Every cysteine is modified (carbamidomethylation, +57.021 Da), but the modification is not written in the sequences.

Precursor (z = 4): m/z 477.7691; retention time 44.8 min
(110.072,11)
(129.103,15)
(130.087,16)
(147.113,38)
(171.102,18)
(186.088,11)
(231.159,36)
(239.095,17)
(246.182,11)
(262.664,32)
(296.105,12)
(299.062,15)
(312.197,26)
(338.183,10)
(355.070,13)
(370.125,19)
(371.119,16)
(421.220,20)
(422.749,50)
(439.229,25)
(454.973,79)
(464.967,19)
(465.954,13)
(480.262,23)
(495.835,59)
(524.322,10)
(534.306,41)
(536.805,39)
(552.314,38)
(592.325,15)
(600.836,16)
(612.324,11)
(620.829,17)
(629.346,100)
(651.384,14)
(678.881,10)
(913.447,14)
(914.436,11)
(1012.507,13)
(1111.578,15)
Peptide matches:
#1 SLHTLVGQLDLRDDVVK (confidence 0.99)
Modified residues: none | Molecular formula: C83H142N24O27 | Intensity explained: 55% | From protein: MAP3K12-binding inhibitory protein 1 (MBIP, Q9NS73) | Location: 36-52 | Protein's organism: Homo sapiens | Observed mass: 1907.047 Da | Order taken from the database: S1-H3, L11-V15
Annotation: y_1 +K (147.113), y_2 +V (246.182), y_7++ (422.749), y_8++ +D (480.262), y_9++ +L (536.805), y_10++ +Q (600.836), y_11++ +G (629.346), y_12++ +V (678.881), b_3 +SLH (338.183), b_4 +T (439.229), b_5 +L (552.314), b_6 +V (651.384), y_1-H2O (129.103), y_1-NH3 (130.087), y_10-NH3++ (592.325), y_11-NH3++ (620.829), b_4-H2O (421.220), b_5-H2O (534.306), a_5 (524.322), internal GQ (186.088), H immonium (110.072)

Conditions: Source organism: Homo sapiens. Enzyme: trypsin. Acquired with HCD fragmentation.